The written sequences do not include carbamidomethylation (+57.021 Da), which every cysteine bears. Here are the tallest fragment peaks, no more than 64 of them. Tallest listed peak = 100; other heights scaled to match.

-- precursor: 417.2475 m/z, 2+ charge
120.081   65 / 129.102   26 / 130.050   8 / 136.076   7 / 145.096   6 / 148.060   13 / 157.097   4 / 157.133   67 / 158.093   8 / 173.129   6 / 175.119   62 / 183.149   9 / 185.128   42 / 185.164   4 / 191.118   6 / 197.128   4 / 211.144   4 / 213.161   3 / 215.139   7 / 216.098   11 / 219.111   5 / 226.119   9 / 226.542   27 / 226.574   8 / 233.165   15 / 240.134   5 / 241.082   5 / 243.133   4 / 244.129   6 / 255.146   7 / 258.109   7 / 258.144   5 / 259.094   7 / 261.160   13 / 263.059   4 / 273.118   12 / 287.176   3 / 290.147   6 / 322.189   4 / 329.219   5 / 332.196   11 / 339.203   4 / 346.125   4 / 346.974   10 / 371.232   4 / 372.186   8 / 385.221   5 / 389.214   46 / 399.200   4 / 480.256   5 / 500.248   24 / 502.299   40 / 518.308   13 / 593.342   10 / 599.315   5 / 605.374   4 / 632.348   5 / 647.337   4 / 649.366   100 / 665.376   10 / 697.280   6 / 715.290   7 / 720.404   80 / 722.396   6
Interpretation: IAFLVDR, confident, 99%
Modified residues: none
Molecular formula: C39H64N10O10
Share of listed intensity explained: 64%
Bonds covered: 6 of 6
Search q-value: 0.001
Species: Fervidobacterium changbaicum
Stretches of unproven order: none
Annotation: 175.119 [y1 +R], 290.147 [y2 +D], 389.214 [y3 +V], 502.299 [y4 +L], 649.366 [y5 +F], 720.404 [y6 +A], 185.128 [b2 +IA], 332.196 [b3 +F], 158.093 [y1-NH3], 273.118 [y2-NH3], 372.186 [y3-NH3], 157.133 [a2], 185.164 [LV-CO internal], 191.118 [AF-CO internal], 213.161 [LV internal], 219.111 [AF internal], 233.165 [FL-CO internal], 261.160 [FL internal], 120.081 [immonium F]

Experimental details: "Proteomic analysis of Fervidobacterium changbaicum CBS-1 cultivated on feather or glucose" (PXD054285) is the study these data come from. The sample was taken from Fervidobacterium changbaicum. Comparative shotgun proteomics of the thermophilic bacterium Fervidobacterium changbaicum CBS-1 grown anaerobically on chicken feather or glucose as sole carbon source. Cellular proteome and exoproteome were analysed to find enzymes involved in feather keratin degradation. Experimental condition: strain: CBS-1; genome: CP026721. Cleavage enzyme: trypsin. Instrument used: Orbitrap Exploris 480.